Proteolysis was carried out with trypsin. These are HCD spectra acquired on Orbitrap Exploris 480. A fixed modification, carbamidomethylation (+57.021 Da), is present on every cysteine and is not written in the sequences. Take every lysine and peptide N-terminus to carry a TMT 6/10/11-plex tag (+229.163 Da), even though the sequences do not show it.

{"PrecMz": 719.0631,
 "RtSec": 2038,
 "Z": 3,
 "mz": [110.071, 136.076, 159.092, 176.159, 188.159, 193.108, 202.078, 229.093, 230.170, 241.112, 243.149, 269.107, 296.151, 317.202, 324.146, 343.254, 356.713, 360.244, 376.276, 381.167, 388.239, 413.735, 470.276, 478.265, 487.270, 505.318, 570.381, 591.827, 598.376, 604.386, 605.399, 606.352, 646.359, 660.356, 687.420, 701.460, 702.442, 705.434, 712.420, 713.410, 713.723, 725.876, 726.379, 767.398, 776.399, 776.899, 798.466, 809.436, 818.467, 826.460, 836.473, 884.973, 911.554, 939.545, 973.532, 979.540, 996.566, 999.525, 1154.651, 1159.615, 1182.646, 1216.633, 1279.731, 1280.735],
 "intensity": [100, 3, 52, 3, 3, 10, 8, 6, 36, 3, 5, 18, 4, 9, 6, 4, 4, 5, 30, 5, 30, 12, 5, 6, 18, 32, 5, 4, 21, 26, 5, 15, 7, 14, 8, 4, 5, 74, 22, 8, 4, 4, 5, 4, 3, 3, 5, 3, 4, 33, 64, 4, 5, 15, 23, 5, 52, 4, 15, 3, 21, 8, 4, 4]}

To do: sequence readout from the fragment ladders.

The precursor appears at m/z 719.0631 with charge 3+; its neutral mass is 2154.167 Da.

Reading from the C-terminal end, the y series starts at water plus a proton (19.018):
y1 376.276: +357.258 = K(+229.16)
y2 505.318: +129.042 = E
y3 604.386: +99.068 = V
y4 705.434: +101.048 = T
y5 836.473: +131.039 = M
y6 973.532: +137.059 = H
y7 1159.615: +186.083 = W
y8 1216.633: +57.018 = G
Going from the last y ion to the whole peptide (MH+): 938.54 = a gap that this step does not resolve

With a proton (1.007) as the starting point, the b ladder from the N-terminus reads:
b1 317.202: +316.195 = S with the terminal +229.16
b2 388.239: +71.037 = A
b4 598.376: +210.137 = a gap that fits L/I + P (order open)
b5 712.420: +114.044 = N
b6 826.460: +114.040 = N
b7 939.545: +113.085 = L/I
b8 996.566: +57.021 = G
b9 1182.646: +186.080 = W

Putting the steps together: SA<gap 210.137>NNLGWHMTVEK. This is not a full sequence. Read L as L or I.

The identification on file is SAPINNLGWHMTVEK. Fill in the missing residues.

210.137: PI, 210.137 by calculation
The whole peptide comes to 2154.166 Da, against 2154.167 measured.

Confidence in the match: confident
Peak assignments: y1 = 376.276, y2 = 505.318, y3 = 604.386, y4 = 705.434, y5 = 836.473, y6 = 973.532, y6++ = 487.270, y7 = 1159.615, y8 = 1216.633, b1 = 317.202, b2 = 388.239, b4 = 598.376, b5 = 712.420, b6 = 826.460, b7 = 939.545, b8 = 996.566, b9 = 1182.646, b10++ = 660.356, b11++ = 725.876, b12++ = 776.399, y4-H2O = 687.420, y5-H2O = 818.467, y6-H2O++ = 478.265, b6-NH3 = 809.436, b8-NH3 = 979.540, b12-H2O++ = 767.398, a2 = 360.244, a4 = 570.381, a6 = 798.466, a7 = 911.554, a9 = 1154.651, NN internal = 229.093, HM-CO internal = 241.112, HM internal = 269.107, WH-CO internal = 296.151, WH internal = 324.146, GWH internal = 381.167, H immonium = 110.071, W immonium = 159.092, whole tag = 230.170, b11++ isotope = 726.379, b12++ isotope = 776.899